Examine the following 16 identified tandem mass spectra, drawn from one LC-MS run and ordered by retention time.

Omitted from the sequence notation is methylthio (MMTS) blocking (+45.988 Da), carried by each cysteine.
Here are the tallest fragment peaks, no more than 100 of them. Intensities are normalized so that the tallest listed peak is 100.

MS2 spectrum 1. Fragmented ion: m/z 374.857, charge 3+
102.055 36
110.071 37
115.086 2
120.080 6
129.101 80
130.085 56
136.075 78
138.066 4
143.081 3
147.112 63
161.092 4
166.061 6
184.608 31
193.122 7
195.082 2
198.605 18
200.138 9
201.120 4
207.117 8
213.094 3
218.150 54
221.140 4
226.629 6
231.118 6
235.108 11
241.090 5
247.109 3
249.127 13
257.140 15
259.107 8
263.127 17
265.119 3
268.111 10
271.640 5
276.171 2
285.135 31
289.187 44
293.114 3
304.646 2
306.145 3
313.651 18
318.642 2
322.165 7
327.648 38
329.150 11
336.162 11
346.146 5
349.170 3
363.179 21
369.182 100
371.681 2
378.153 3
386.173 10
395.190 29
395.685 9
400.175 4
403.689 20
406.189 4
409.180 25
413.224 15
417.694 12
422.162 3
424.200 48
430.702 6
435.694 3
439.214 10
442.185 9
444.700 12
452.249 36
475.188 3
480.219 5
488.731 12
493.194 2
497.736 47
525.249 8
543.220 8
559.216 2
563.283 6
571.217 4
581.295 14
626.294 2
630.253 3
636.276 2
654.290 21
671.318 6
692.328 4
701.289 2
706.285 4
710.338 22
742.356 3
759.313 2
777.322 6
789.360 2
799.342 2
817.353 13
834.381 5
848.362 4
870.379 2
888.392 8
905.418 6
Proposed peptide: KFHEEYAAK, secure
Elemental formula: C52H75N13O15
Order not fixed by the main ion series: none
Annotation: imm(E) at 102.055, imm(H) at 110.071, int. AA-CO at 115.086, imm(F) at 120.080, y1-NH3 at 130.085, imm(Y) at 136.075, int. AA at 143.081, y1 at 147.112, b3-NH3++ at 198.605, y2-H2O at 200.138, b3++ at 207.117, y2 at 218.150, y4++ at 226.629, int. YA at 235.108, int. FH-CO at 257.140, b4-NH3++ at 263.127, int. EY-CO at 265.119, b4++ at 271.640, b2 at 276.171, int. FH at 285.135, y3 at 289.187, int. EY at 293.114, int. YAA at 306.145, b5-NH3++ at 327.648, b5++ at 336.162, precursor-NH3+++ at 369.182, b6-NH3++ at 409.180, b6++ at 417.694, y7++ at 424.200, b7-NH3++ at 444.700, y4 at 452.249, b8-NH3++ at 480.219, b8++ at 488.731, int. EEYA at 493.194, y8++ at 497.736, b4-NH3 at 525.249, int. FHEE at 543.220, int. HEEY at 559.216, y5-H2O at 563.283, y5 at 581.295, b5-NH3 at 654.290, b5 at 671.318, y6-H2O at 692.328, y6 at 710.338, b6-NH3 at 817.353, b6 at 834.381, b7-NH3 at 888.392, b7 at 905.418

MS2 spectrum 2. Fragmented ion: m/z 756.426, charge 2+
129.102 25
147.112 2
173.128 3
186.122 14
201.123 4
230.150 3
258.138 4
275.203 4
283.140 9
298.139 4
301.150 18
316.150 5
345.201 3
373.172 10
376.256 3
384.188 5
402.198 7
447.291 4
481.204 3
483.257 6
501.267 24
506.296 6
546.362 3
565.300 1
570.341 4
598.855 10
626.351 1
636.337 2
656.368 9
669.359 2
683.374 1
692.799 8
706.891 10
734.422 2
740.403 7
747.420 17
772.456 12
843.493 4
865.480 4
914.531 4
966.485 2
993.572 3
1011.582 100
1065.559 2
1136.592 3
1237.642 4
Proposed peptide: VTDGKPAAPEVATKK, secure
Elemental formula: C66H114N18O22
Order not fixed by the main ion series: P9-E10
Annotation: y1-H2O at 129.102, y1 at 147.112, a2 at 173.128, int. GK at 186.122, b2 at 201.123, int. TK at 230.150, b3-H2O at 298.139, int. DGK at 301.150, b3 at 316.150, b4 at 373.172, y3 at 376.256, int. TDGK at 402.198, y4 at 447.291, b5-H2O at 483.257, b5 at 501.267, y10++ at 506.296, y5 at 546.362, int. PAAPEV at 565.300, y11++ at 570.341, y12++ at 598.855, int. PEVATK at 626.351, y13++ at 656.368, b7 at 669.359, b14++ at 683.374, y14++ at 706.891, precursor-H2O++ at 747.420, y7 at 772.456, y8 at 843.493, y9 at 914.531, b10 at 966.485, y10-H2O at 993.572, y10 at 1011.582, b11 at 1065.559, b12 at 1136.592, b13 at 1237.642

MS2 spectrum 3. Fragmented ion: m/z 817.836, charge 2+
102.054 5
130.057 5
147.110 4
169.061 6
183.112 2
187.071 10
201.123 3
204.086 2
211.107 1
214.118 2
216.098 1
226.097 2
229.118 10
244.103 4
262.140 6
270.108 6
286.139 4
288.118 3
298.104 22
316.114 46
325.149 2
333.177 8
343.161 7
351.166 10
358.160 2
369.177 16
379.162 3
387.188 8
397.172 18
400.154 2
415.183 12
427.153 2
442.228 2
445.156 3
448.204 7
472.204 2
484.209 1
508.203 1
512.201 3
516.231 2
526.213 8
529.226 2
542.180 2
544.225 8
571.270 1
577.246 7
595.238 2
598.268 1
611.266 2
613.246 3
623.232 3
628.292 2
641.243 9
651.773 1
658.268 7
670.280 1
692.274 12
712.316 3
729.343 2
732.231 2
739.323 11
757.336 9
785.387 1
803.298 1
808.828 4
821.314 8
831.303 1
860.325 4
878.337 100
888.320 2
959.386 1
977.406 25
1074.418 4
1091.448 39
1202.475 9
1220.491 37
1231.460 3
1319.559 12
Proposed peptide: EGEVENVGEDEDADK, secure
Elemental formula: C64H99N17O33
Order not fixed by the main ion series: E1-G2
Annotation: a1 at 102.054, y1 at 147.110, b2-H2O at 169.061, b2 at 187.071, int. EV-CO at 201.123, int. EV-H2O at 211.107, int. NV at 214.118, int. EV at 229.118, y2 at 262.140, int. GEV at 286.139, a3 at 288.118, b3-H2O at 298.104, b3 at 316.114, int. VEN-H2O at 325.149, y3 at 333.177, int. VEN at 343.161, int. EVE at 358.160, a4 at 387.188, b4-H2O at 397.172, b4 at 415.183, int. VENV at 442.228, y4 at 448.204, int. EVEN at 472.204, a5 at 516.231, b5-H2O at 526.213, b5 at 544.225, y5 at 577.246, b6-NH3 at 641.243, y12-NH3++ at 651.773, b6 at 658.268, y6 at 692.274, a7 at 729.343, b7-H2O at 739.323, b7 at 757.336, y7-H2O at 803.298, precursor-H2O++ at 808.828, y7 at 821.314, y8-H2O at 860.325, y8 at 878.337, y9-H2O at 959.386, y9 at 977.406, y10-NH3 at 1074.418, y10 at 1091.448, y11-H2O at 1202.475, y11 at 1220.491, y12 at 1319.559

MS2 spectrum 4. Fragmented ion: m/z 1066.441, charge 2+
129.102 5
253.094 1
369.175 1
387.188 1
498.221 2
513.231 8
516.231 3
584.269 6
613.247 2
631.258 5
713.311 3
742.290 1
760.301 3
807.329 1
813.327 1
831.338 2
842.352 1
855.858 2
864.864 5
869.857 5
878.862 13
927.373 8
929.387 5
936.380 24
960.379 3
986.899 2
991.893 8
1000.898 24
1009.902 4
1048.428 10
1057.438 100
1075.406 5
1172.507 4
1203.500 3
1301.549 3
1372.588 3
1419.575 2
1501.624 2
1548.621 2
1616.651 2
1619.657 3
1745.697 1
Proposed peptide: EEKEDEAEDKSEEAHDEL, secure
Elemental formula: C85H130N22O42
Order not fixed by the main ion series: E1-K3
Annotation: int. HD at 253.094, b3-H2O at 369.175, b3 at 387.188, b4-H2O at 498.221, y4 at 513.231, b4 at 516.231, y5 at 584.269, b5-H2O at 613.247, b5 at 631.258, y6 at 713.311, b6-H2O at 742.290, b6 at 760.301, b7-H2O at 813.327, b7 at 831.338, y7 at 842.352, b15-H2O++ at 869.857, b15++ at 878.862, b16-H2O++ at 927.373, y8 at 929.387, b16++ at 936.380, b8 at 960.379, b17-H2O++ at 991.893, b17++ at 1000.898, precursor-H2O++ at 1057.438, b9 at 1075.406, y10 at 1172.507, b10 at 1203.500, y11 at 1301.549, y12 at 1372.588, b12 at 1419.575, y13 at 1501.624, b13 at 1548.621, y14 at 1616.651, b14 at 1619.657, y15 at 1745.697

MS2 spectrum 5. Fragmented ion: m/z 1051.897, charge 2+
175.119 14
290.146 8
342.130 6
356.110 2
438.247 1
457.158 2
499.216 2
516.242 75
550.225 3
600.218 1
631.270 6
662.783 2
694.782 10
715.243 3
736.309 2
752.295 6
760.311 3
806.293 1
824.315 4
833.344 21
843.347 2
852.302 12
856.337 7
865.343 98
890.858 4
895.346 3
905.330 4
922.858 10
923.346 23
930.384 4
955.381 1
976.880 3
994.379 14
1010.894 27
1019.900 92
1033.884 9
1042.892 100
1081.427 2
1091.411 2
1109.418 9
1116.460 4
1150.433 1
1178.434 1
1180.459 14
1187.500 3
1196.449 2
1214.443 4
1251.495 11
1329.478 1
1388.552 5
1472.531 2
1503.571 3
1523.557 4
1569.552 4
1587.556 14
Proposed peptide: EEDPEDHAWSM[Oxidation]EDPEDR, secure
Elemental formula: C85H119N23O38S
Order not fixed by the main ion series: P4-E5, P14-E15
Annotation: y1 at 175.119, y2 at 290.146, int. EDP at 342.130, b3-H2O at 356.110, int. DPED at 457.158, y4-NH3 at 499.216, y4 at 516.242, int. PEDHA at 550.225, b5 at 600.218, y5 at 631.270, y11-CH4SO++ at 662.783, y11++ at 694.782, b6 at 715.243, int. PEDHAW at 736.309, y12++ at 752.295, y6 at 760.311, y14-CH4SO++ at 833.344, y7-CH4SO at 843.347, b7 at 852.302, y14-H2O++ at 856.337, y14++ at 865.343, y15-CH4SO++ at 890.858, a8 at 895.346, b8-H2O at 905.330, y15++ at 922.858, b8 at 923.346, y8-CH4SO at 930.384, y8 at 994.379, precursor-CH4SO++ at 1019.900, precursor-H2O++ at 1042.892, a9 at 1081.427, b9-H2O at 1091.411, b9 at 1109.418, y9-CH4SO at 1116.460, b10-H2O at 1178.434, y9 at 1180.459, y10-CH4SO at 1187.500, b10 at 1196.449, y10 at 1251.495, y11 at 1388.552, b12 at 1472.531, y12 at 1503.571, b13-CH4SO at 1523.557, b13-H2O at 1569.552, b13 at 1587.556

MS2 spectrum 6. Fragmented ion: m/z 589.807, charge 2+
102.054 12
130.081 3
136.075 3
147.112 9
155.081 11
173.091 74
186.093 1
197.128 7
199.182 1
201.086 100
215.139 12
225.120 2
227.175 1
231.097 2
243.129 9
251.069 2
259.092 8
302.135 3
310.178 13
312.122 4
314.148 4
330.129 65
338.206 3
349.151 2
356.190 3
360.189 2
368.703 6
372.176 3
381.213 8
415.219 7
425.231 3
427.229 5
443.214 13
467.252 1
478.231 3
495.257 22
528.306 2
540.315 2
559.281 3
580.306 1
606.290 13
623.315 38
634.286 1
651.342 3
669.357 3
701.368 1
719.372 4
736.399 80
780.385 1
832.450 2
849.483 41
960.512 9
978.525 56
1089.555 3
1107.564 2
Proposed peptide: AEEILQNAYK, secure
Elemental formula: C52H83N13O18
Order not fixed by the main ion series: none
Annotation: imm(E) at 102.054, imm(Y) at 136.075, y1 at 147.112, a2 at 173.091, int. IL-CO at 199.182, b2 at 201.086, int. IL at 227.175, int. EE-CO at 231.097, int. EE at 259.092, a3 at 302.135, y2 at 310.178, b3-H2O at 312.122, int. QNA at 314.148, b3 at 330.129, int. NAY at 349.151, int. LQN at 356.190, y6-NH3++ at 360.189, y6++ at 368.703, int. EEI at 372.176, y3 at 381.213, a4 at 415.219, int. LQNA at 427.229, b4 at 443.214, y4-NH3 at 478.231, y4 at 495.257, y5-NH3 at 606.290, y5 at 623.315, y6-NH3 at 719.372, y6 at 736.399, b7-H2O at 780.385, y7-NH3 at 832.450, y7 at 849.483, y8-H2O at 960.512, y8 at 978.525, y9-H2O at 1089.555, y9 at 1107.564

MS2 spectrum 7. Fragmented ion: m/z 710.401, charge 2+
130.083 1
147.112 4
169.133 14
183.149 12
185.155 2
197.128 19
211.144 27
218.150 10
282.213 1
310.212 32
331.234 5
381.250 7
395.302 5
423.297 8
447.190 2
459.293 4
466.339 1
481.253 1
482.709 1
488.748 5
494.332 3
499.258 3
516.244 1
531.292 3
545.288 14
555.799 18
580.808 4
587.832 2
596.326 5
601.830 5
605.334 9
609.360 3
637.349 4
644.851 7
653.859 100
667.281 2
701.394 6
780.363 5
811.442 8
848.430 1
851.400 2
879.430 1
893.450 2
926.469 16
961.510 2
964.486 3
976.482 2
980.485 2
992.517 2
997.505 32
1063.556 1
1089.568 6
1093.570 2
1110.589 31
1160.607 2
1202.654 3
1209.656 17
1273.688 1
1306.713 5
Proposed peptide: IPVLADTNHQIAK, secure
Elemental formula: C63H106N18O19
Order not fixed by the main ion series: T7-H9
Annotation: y1 at 147.112, int. PV-CO at 169.133, a2 at 183.149, int. PV at 197.128, b2 at 211.144, y2 at 218.150, b3 at 310.212, y3 at 331.234, int. PVLA at 381.250, a4 at 395.302, b4 at 423.297, y4 at 459.293, a5 at 466.339, b5 at 494.332, y9++ at 499.258, b10++ at 545.288, y10++ at 555.799, y11-H2O++ at 596.326, b11++ at 601.830, y11++ at 605.334, b6 at 609.360, b12++ at 637.349, y12-H2O++ at 644.851, y12++ at 653.859, precursor-H2O++ at 701.394, y7 at 811.442, y8 at 926.469, b9 at 961.510, y9-NH3 at 980.485, y9 at 997.505, b10 at 1089.568, y10-NH3 at 1093.570, y10 at 1110.589, b11 at 1202.654, y11 at 1209.656, b12 at 1273.688, y12 at 1306.713

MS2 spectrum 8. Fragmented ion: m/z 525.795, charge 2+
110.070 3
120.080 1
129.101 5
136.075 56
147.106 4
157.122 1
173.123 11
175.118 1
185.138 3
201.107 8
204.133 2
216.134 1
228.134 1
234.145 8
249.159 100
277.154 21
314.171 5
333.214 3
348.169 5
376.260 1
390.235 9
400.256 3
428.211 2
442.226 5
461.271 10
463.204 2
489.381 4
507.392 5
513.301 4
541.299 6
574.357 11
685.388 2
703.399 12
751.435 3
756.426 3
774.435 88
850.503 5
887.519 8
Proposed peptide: YIAELAGVSK, secure
Elemental formula: C48H79N11O15
Order not fixed by the main ion series: S9-K10
Annotation: y1-H2O at 129.101, imm(Y) at 136.075, y2-H2O at 216.134, int. AGV at 228.134, y2 at 234.145, a2 at 249.159, b2 at 277.154, int. IAE at 314.171, y3 at 333.214, y4 at 390.235, y5 at 461.271, y6 at 574.357, y7-H2O at 685.388, y7 at 703.399, y8-H2O at 756.426, y8 at 774.435, y9 at 887.519

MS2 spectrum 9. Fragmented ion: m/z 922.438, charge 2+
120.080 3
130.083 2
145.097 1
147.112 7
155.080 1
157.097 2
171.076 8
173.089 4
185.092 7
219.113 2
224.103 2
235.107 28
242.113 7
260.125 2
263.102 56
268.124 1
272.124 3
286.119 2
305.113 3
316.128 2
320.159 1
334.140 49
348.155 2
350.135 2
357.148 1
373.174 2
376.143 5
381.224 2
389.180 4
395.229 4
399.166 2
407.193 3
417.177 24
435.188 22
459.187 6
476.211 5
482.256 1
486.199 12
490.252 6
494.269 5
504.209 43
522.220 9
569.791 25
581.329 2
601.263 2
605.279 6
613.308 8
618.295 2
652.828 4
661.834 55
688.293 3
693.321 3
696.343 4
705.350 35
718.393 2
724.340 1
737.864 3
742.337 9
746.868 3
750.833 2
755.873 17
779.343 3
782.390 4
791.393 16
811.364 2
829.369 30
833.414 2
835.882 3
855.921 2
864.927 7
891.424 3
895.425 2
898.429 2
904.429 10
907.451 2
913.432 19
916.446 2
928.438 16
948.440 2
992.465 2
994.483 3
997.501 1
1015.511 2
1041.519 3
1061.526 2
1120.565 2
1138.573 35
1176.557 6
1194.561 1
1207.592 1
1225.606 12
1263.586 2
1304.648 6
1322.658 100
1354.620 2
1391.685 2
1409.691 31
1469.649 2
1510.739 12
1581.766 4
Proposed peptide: DFATSPSPIVSHDDLDK, secure
Elemental formula: C80H122N20O30
Order not fixed by the main ion series: L15-D16
Annotation: imm(F) at 120.080, y1 at 147.112, int. SP-CO at 157.097, int. SP at 185.092, int. FA at 219.113, a2 at 235.107, int. ATS-H2O at 242.113, int. ATS at 260.125, b2 at 263.102, int. SPS at 272.124, b3-H2O at 316.128, int. FAT at 320.159, b3 at 334.140, int. TSPS at 373.174, int. PSPI at 395.229, a4 at 407.193, b4-H2O at 417.177, b4 at 435.188, y4 at 490.252, b5-H2O at 504.209, b5 at 522.220, y10++ at 569.791, int. PSPIVS at 581.329, b6-H2O at 601.263, y5 at 605.279, y11++ at 613.308, y12-H2O++ at 652.828, y12++ at 661.834, b7-H2O at 688.293, y13-H2O++ at 696.343, y13++ at 705.350, y6 at 742.337, y14-H2O++ at 746.868, y14++ at 755.873, y15-H2O++ at 782.390, y15++ at 791.393, y7-H2O at 811.364, y7 at 829.369, y16-H2O++ at 855.921, y16++ at 864.927, b9-H2O at 898.429, precursor-H2O++ at 913.432, b9 at 916.446, y8 at 928.438, b10-H2O at 997.501, b10 at 1015.511, y9 at 1041.519, y10-H2O at 1120.565, y10 at 1138.573, y11-H2O at 1207.592, y11 at 1225.606, y12-H2O at 1304.648, y12 at 1322.658, b13 at 1354.620, y13-H2O at 1391.685, y13 at 1409.691, b14 at 1469.649, y14 at 1510.739, y15 at 1581.766

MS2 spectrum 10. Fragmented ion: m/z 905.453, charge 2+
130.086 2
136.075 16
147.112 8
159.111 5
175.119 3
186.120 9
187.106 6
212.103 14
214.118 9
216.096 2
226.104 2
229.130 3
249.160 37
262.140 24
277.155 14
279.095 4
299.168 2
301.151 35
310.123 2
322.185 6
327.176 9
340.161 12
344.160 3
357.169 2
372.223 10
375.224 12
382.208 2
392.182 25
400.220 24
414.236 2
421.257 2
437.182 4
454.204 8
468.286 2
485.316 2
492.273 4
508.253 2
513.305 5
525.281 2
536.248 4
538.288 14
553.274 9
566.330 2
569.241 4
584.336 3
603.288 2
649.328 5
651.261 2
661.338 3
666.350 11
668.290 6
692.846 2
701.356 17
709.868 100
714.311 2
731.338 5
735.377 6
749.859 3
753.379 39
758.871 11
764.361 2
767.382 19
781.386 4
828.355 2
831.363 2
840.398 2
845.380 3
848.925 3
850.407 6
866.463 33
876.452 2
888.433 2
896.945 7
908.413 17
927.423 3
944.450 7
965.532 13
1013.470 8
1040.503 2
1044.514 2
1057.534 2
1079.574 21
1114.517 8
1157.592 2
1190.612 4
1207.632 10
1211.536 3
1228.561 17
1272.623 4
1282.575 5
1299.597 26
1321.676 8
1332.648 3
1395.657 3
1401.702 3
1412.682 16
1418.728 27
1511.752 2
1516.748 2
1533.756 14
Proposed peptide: IYDPNQNVISQYIDK, secure
Elemental formula: C81H124N20O27
Order not fixed by the main ion series: I1-Y2
Annotation: y1-NH3 at 130.086, imm(Y) at 136.075, y1 at 147.112, int. PN at 212.103, int. NV at 214.118, int. SQ at 216.096, a2 at 249.160, y2 at 262.140, b2 at 277.155, int. PNQ at 340.161, y3 at 375.224, b3 at 392.182, int. NVIS at 414.236, int. PNQN at 454.204, y4 at 538.288, int. PNQNV at 553.274, y11++ at 661.338, y5 at 666.350, y12-NH3++ at 701.356, y12++ at 709.868, b6-NH3 at 714.311, b6 at 731.338, y6 at 753.379, y13-NH3++ at 758.871, y13++ at 767.382, b7-NH3 at 828.355, y14-NH3++ at 840.398, b7 at 845.380, y7 at 866.463, precursor-NH3++ at 896.945, b8-NH3 at 927.423, b8 at 944.450, y8 at 965.532, b9-NH3 at 1040.503, b9 at 1057.534, y9 at 1079.574, y10-NH3 at 1190.612, y10 at 1207.632, b11 at 1272.623, y11 at 1321.676, y12-NH3 at 1401.702, y12 at 1418.728, y13 at 1533.756

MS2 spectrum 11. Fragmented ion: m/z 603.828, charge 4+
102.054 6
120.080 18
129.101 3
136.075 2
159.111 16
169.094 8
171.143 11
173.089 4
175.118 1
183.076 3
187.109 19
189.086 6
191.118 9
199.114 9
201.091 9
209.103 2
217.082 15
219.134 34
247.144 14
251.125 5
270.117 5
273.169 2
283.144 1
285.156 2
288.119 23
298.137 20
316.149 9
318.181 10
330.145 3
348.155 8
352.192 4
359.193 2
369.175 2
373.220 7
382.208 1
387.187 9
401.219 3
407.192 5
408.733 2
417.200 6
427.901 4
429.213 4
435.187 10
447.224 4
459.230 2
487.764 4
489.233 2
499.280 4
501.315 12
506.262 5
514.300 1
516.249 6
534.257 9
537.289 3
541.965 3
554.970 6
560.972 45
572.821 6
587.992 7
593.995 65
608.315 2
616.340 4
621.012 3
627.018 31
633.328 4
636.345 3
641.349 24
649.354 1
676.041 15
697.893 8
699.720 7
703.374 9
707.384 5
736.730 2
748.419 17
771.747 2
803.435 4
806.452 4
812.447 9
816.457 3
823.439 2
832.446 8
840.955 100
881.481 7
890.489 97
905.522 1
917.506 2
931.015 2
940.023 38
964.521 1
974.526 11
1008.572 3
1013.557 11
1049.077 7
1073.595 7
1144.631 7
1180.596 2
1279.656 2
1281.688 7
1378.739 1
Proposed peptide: VSEAFVVGQTIHAVGTLSDKPTR, secure
Elemental formula: C106H174N30O34
Order not fixed by the main ion series: P21-T22
Annotation: imm(E) at 102.054, imm(F) at 120.080, a2 at 159.111, y1 at 175.118, b2 at 187.109, int. SE-CO at 189.086, int. HA at 209.103, int. SE at 217.082, int. FV at 247.144, int. VGQ at 285.156, int. SEA at 288.119, b3-H2O at 298.137, b3 at 316.149, int. AFV at 318.181, int. EAF-H2O at 330.145, int. EAF at 348.155, y6++ at 352.192, a4 at 359.193, b4-H2O at 369.175, y3 at 373.220, b4 at 387.187, y7++ at 408.733, int. TLSD at 417.200, y12+++ at 427.901, int. SEAF at 435.187, int. EAFV at 447.224, y9++ at 487.764, y14+++ at 499.280, y4 at 501.315, a5 at 506.262, b5-H2O at 516.249, b5 at 534.257, y15+++ at 541.965, y16+++ at 560.972, y11++ at 572.821, y17+++ at 593.995, y5 at 616.340, y18+++ at 627.018, b6 at 633.328, y12++ at 641.349, y19+++ at 676.041, y13++ at 697.893, y20+++ at 699.720, y6 at 703.374, y14++ at 748.419, y22+++ at 771.747, y15-H2O++ at 803.435, y15++ at 812.447, y7 at 816.457, y16-NH3++ at 832.446, y16++ at 840.955, y17-H2O++ at 881.481, y17++ at 890.489, y8 at 917.506, y18-H2O++ at 931.015, y18++ at 940.023, y9 at 974.526, y19++ at 1013.557, y20++ at 1049.077, y10 at 1073.595, y11 at 1144.631, y12 at 1281.688

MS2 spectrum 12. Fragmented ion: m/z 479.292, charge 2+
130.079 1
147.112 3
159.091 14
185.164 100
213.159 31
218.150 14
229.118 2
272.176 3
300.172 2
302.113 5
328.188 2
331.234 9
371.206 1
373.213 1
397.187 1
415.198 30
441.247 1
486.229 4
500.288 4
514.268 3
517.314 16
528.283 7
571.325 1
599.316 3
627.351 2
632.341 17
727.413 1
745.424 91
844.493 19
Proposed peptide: LVLDWIAK, secure
Elemental formula: C47H76N10O11
Order not fixed by the main ion series: none
Annotation: y1 at 147.112, imm(W) at 159.091, a2 at 185.164, b2 at 213.159, y2 at 218.150, int. LD at 229.118, int. WI-CO at 272.176, int. WI at 300.172, int. DW at 302.113, int. VLD at 328.188, y3 at 331.234, int. WIA at 371.206, y6++ at 373.213, int. LDW at 415.198, y4-NH3 at 500.288, int. VLDW at 514.268, y4 at 517.314, int. LDWI at 528.283, b5 at 627.351, y5 at 632.341, y6-H2O at 727.413, y6 at 745.424, y7 at 844.493

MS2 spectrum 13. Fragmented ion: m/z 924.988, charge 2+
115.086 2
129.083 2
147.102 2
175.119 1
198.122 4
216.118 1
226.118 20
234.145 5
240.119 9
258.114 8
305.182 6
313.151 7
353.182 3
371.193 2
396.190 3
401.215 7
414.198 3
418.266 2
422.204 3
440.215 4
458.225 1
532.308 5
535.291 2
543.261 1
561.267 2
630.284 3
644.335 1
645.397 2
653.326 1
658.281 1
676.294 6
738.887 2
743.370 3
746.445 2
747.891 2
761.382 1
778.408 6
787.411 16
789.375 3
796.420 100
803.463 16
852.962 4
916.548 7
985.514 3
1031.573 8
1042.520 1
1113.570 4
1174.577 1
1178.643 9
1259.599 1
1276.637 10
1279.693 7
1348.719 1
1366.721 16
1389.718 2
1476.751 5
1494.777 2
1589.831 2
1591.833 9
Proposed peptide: GSIPQSTFDIGTINLASK, secure
Elemental formula: C81H133N21O28
Order not fixed by the main ion series: G1-S2, S17-K18
Annotation: int. PQ-CO at 198.122, int. PQ at 226.118, y2 at 234.145, y3 at 305.182, int. PQS at 313.151, int. PQST at 414.198, y4 at 418.266, y5 at 532.308, int. PQSTF at 561.267, y6 at 645.397, b7-H2O at 653.326, int. PQSTFD at 676.294, y14-H2O++ at 738.887, y7 at 746.445, y14++ at 747.891, y15-H2O++ at 787.411, y15++ at 796.420, y8 at 803.463, y16++ at 852.962, y9 at 916.548, y10 at 1031.573, y11 at 1178.643, y12 at 1279.693, y13-H2O at 1348.719, y13 at 1366.721, y14 at 1494.777, y15 at 1591.833

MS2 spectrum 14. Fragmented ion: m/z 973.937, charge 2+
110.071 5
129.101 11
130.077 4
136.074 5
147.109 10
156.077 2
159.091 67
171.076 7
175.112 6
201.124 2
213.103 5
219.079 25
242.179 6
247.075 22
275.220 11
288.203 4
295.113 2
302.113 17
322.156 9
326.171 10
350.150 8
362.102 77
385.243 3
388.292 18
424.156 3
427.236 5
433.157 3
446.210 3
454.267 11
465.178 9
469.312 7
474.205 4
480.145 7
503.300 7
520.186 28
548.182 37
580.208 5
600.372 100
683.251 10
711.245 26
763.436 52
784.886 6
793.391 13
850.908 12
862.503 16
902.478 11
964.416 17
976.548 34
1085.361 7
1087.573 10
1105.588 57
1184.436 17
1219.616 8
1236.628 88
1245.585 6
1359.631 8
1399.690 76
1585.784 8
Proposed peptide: DMDWYMENVYPDLKK, secure
Elemental formula: C88H127N19O27S2
Order not fixed by the main ion series: D1-M2, P11-D12, L13-K15
Annotation: y1-H2O at 129.101, imm(Y) at 136.074, imm(W) at 159.091, a2 at 219.079, b2 at 247.075, int. YM at 295.113, int. DW at 302.113, int. WY-CO at 322.156, int. PDL at 326.171, int. WY at 350.150, b3 at 362.102, y3 at 388.292, int. YME at 424.156, int. MDW at 433.157, int. PDLK at 454.267, int. DWY at 465.178, int. MENV at 474.205, a4 at 520.186, b4 at 548.182, y5 at 600.372, a5 at 683.251, b5 at 711.245, y6 at 763.436, y12++ at 793.391, y13++ at 850.908, y7 at 862.503, y8 at 976.548, b8 at 1085.361, y9-H2O at 1087.573, y9 at 1105.588, b9 at 1184.436, y10 at 1236.628, y11 at 1399.690, y12 at 1585.784

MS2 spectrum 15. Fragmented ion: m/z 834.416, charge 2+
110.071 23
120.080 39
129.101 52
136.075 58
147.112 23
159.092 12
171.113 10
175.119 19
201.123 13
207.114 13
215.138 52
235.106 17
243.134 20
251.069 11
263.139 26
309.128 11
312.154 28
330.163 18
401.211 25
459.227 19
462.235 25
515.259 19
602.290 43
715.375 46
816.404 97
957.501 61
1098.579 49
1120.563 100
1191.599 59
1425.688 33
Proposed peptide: EISFAYEILSNPER, secure
Elemental formula: C75H114N18O25
Order not fixed by the main ion series: E1-I2, E7-I8, P12-E13
Annotation: imm(F) at 120.080, imm(Y) at 136.075, y1 at 175.119, int. IS at 201.123, int. SF-CO at 207.114, a2 at 215.138, int. SF at 235.106, b2 at 243.134, b3-H2O at 312.154, b3 at 330.163, y3 at 401.211, b4-H2O at 459.227, y4 at 515.259, y5 at 602.290, y6 at 715.375, y8 at 957.501, y9 at 1120.563, y10 at 1191.599, y12 at 1425.688

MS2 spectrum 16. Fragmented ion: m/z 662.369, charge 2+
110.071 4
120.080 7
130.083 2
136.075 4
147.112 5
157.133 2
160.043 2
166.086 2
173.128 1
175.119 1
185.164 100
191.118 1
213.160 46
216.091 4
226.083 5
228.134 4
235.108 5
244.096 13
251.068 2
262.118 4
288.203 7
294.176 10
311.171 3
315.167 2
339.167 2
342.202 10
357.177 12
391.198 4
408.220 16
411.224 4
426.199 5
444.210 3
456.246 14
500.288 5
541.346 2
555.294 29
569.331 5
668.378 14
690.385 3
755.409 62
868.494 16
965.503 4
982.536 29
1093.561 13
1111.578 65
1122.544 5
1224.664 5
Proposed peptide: VIENISIFNFK, secure
Elemental formula: C63H98N14O17
Order not fixed by the main ion series: N9-F10
Annotation: imm(F) at 120.080, y1 at 147.112, a2 at 185.164, b2 at 213.160, int. NI at 228.134, int. FN at 262.118, int. NIS at 315.167, int. IEN-H2O at 339.167, b3 at 342.202, int. IEN at 357.177, y3-NH3 at 391.198, y3 at 408.220, int. ENIS at 444.210, b4 at 456.246, y4 at 555.294, b5 at 569.331, y5 at 668.378, y6 at 755.409, y7 at 868.494, y8-NH3 at 965.503, y8 at 982.536, y9-H2O at 1093.561, y9 at 1111.578, y10 at 1224.664

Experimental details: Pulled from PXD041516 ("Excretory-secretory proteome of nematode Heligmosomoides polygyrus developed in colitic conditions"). This sample is of Heligmosomoides polygyrus bakeri origin. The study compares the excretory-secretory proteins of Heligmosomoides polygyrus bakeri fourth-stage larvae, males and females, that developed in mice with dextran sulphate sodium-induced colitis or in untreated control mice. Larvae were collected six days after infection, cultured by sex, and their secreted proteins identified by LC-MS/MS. Sample conditions: material: excretory-secretory products; time: L4 stage (6 days post infection). Protein cleavage by trypsin. Spectra were acquired on LTQ Orbitrap Elite.